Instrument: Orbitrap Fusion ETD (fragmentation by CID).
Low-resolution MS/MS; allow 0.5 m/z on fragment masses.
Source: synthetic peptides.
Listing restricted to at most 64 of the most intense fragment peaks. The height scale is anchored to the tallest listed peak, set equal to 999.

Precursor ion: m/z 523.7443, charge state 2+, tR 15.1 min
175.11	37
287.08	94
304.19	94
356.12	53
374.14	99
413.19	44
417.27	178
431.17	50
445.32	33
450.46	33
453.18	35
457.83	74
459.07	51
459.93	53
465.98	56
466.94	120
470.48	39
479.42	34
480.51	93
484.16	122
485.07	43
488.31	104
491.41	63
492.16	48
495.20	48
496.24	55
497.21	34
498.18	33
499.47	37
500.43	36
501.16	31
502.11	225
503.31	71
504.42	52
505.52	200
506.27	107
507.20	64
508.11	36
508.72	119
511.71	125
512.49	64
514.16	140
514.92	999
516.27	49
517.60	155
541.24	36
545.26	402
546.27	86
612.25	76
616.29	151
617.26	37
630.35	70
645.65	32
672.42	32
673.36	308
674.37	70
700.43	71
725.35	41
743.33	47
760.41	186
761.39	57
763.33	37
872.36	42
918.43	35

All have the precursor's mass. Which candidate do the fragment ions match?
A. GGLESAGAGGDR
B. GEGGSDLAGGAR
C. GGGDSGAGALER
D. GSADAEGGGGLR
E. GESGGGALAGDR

It is C, GGGDSGAGALER.

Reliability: 99%
Labelled peaks:
precursor-H2O++	514.92
y5	545.26
y7	673.36
b7	502.11
y8	760.41
y3	417.27
y6	616.29
b7-H2O	484.16
y10++	466.94
y4	488.31
b5	374.14
b4	287.08
y2	304.19
y5 isotope	546.27
b9-H2O	612.25
b7 isotope	503.31
b9	630.35
y7 isotope	674.37
y8 isotope	761.39
b5-H2O	356.12
b6	431.17
y11++	495.20
b6-H2O	413.19
b7-H2O isotope	485.07
b11	872.36
b10-H2O	725.35
y6 isotope	617.26
y1	175.11
b8-H2O	541.24